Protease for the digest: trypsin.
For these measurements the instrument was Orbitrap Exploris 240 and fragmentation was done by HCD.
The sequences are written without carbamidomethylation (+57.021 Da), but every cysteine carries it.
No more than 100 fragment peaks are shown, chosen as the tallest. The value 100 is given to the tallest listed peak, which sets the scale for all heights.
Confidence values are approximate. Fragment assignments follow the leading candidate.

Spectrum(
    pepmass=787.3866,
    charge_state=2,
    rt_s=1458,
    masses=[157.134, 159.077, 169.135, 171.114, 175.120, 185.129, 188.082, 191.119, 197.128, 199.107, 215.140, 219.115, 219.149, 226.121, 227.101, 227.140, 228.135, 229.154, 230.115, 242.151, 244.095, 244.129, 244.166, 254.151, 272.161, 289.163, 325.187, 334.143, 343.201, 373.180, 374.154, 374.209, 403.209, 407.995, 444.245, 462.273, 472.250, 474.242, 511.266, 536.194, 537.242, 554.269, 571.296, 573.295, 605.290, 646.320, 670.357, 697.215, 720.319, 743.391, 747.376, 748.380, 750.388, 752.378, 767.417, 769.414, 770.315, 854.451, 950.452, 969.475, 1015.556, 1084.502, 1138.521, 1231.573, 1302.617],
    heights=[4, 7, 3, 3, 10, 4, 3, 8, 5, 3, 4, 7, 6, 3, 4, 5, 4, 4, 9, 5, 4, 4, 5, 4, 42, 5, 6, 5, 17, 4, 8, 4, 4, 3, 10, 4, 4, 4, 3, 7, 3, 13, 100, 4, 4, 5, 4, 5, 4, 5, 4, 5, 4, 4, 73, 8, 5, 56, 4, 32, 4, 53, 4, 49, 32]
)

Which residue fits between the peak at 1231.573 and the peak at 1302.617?
Here the gap is 71.044, a match for alanine (A) with its residue mass of 71.037.

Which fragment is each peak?
| m/z | ion |
|---|---|
| 571.296 | y5 |
| 767.417 | y7 |
| 854.451 | y8 |
| 1084.502 | y10 |
| 1231.573 | y11 |
| 272.161 | b3 |
| 1302.617 | y12 |
| 969.475 | y9 |
| 343.201 | b4 |
| 554.269 | y5-NH3 |
| 175.120 | y1 |
| 191.119 | int. AF-CO |
| 159.077 | b2 |
| 219.115 | int. AF |
| 325.187 | b4-H2O |
| 197.128 | int. PV |
| 242.151 | int. GIA |
| 289.163 | y2 |
| 244.166 | a3 |
| 334.143 | int. AFD |
| 474.242 | y4 |
| 720.319 | b7 |
| 185.129 | int. IA |
| 254.151 | b3-H2O |
| 750.388 | y7-NH3 |
| 670.357 | y6 |
| 472.250 | b5-H2O |
| 157.134 | int. IA-CO |
| 605.290 | b6 |
| 403.209 | y3 |
| 169.135 | int. PV-CO |
| 171.114 | int. GI |

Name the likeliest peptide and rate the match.
TGIAFDDSPVPANNR (99%)

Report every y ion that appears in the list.
y1, y2, y3, y4, y5, y6, y7, y8, y9, y10, y11 and y12.

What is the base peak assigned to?
Peak m/z 571.296 -> y5: the last 5 residues (PANNR), charge 1+.